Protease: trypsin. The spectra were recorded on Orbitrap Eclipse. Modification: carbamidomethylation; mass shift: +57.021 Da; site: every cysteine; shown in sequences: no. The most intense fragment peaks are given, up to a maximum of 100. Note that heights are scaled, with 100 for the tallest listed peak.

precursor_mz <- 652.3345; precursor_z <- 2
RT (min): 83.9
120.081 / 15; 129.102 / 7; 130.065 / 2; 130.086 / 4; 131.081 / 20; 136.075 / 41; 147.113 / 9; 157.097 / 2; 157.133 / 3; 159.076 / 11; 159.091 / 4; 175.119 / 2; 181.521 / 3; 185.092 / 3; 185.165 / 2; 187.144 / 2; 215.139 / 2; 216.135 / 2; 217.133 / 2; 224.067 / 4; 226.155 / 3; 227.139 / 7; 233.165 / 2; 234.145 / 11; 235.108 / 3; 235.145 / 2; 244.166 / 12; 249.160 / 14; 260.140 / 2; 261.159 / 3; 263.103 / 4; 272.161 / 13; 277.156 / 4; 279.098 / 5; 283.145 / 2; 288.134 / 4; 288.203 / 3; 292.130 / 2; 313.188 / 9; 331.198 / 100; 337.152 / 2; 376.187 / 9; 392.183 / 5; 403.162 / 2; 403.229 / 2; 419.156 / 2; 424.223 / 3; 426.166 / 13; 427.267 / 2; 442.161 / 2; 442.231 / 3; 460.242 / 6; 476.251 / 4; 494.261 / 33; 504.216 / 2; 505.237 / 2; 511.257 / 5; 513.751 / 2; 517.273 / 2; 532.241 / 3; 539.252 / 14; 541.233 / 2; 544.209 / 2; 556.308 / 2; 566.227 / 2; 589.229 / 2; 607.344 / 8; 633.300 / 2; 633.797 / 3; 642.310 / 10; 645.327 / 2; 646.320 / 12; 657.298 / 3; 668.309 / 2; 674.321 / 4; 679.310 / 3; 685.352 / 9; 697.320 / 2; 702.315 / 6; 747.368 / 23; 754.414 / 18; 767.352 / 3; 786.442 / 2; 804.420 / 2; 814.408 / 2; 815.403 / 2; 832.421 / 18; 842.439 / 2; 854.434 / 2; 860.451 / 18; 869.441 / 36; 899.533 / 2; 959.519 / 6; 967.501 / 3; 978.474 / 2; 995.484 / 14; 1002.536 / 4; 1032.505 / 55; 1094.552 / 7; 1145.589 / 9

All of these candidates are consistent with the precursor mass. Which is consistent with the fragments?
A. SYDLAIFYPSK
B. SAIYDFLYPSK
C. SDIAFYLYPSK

Selected: B, SAIYDFLYPSK.

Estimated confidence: firm, 99%
Peak identities: 331.198: y3, 1032.505: y8, 136.075: imm Y, 869.441: y7, 494.261: y4, 131.081: a2, 754.414: y6, 120.081: imm F, 539.252: int(IYDF), 249.160: int(IY-28), 272.161: b3, 426.166: int(YDF), 244.166: a3, 159.076: b2, 234.145: y2, 1145.589: y9, 147.113: y1, 313.188: y3-18, 376.187: int(DFL), 607.344: y5, 129.102: y1-18, 392.183: int(IYD), 279.098: int(YD), 277.156: int(IY), 263.103: int(DF), 476.251: y4-18, 130.086: y1-17, 235.108: int(DF-28), 424.223: int(FLY), 185.092: int(PS), 261.159: int(FL), 532.241: b5-18, 679.310: b6-18, 233.165: int(FL-28), 697.320: b6, 216.135: y2-18, 157.097: int(PS-28)
Likely interfering peptide: KAQVEEFYVITWESPK (3+), giving 427.267: b4, 460.242: y4, 556.308: b5, 646.320: y5, 685.352: b6, 747.368: y6, 832.421: b7, 860.451: y7, 959.519: y8, 995.484: b8, 1094.552: b9